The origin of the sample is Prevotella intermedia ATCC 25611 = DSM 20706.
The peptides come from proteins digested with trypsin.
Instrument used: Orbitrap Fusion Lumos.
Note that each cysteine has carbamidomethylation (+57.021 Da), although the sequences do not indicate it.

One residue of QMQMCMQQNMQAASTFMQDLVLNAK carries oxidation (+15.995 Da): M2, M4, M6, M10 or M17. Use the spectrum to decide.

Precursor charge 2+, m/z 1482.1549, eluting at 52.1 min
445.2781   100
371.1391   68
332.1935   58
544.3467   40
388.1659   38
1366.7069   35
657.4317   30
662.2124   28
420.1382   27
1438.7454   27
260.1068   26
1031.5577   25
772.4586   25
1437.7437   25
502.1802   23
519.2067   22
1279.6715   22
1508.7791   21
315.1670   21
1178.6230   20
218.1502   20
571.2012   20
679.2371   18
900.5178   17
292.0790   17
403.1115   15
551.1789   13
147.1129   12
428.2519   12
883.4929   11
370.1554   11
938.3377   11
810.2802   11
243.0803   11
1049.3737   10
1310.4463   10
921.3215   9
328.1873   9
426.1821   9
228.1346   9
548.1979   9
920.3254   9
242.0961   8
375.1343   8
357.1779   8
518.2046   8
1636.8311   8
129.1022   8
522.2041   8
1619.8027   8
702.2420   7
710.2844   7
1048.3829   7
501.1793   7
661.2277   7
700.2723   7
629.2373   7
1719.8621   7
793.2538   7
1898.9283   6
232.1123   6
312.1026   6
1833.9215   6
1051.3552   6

Agreement with b6 at 810.2802 and b7 at 938.3377 is found for M10 but not for M6. Modification at M10 explains b4 at 519.2067, b5 at 679.2371 and b7 at 938.3377; modification at M4 does not. y9 at 1031.5577, y12 at 1366.7069 and y13 at 1437.7437: consistent with M10, not with M17. Site assignment: M10 (QMQMCMQQNM[Oxidation]QAASTFMQDLVLNAK).

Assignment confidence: 99%
Peak annotations:
| m/z | ion |
|---|---|
| 147.11 | y1 |
| 218.15 | y2 |
| 332.19 | y3 |
| 445.28 | y4 |
| 544.35 | y5 |
| 657.43 | y6 |
| 772.46 | y7 |
| 900.52 | y8 |
| 1031.56 | y9 |
| 1178.62 | y10 |
| 1279.67 | y11 |
| 1366.71 | y12 |
| 1437.74 | y13 |
| 1508.78 | y14 |
| 1636.83 | y15 |
| 260.11 | b2 |
| 388.17 | b3 |
| 519.21 | b4 |
| 679.24 | b5 |
| 810.28 | b6 |
| 938.34 | b7 |
| 129.10 | y1-H2O |
| 315.17 | y3-NH3 |
| 428.25 | y4-NH3 |
| 883.49 | y8-NH3 |
| 1619.80 | y15-NH3 |
| 1833.92 | y17-CH4SO |
| 242.10 | b2-H2O |
| 243.08 | b2-NH3 |
| 370.16 | b3-H2O |
| 371.14 | b3-NH3 |
| 502.18 | b4-NH3 |
| 661.23 | b5-H2O |
| 662.21 | b5-NH3 |
| 793.25 | b6-NH3 |
| 920.33 | b7-H2O |
| 1048.38 | b8-H2O |
| 1049.37 | b8-NH3 |
| 1310.45 | b10-NH3 |
| 232.11 | a2 |
| 228.13 | int. LN |
| 292.08 | int. MC |
| 328.19 | int. DLV |
| 357.18 | int. QDL |
| 375.13 | int. MQD |
| 420.14 | int. QMC |
| 518.20 | int. QQNM[Oxidation] |
| 522.20 | int. FMQD |
| 548.20 | int. CMQQ |
| 551.18 | int. MQMC |
| 921.32 | b7-H2O iso1 |
| 1438.75 | y13 iso1 |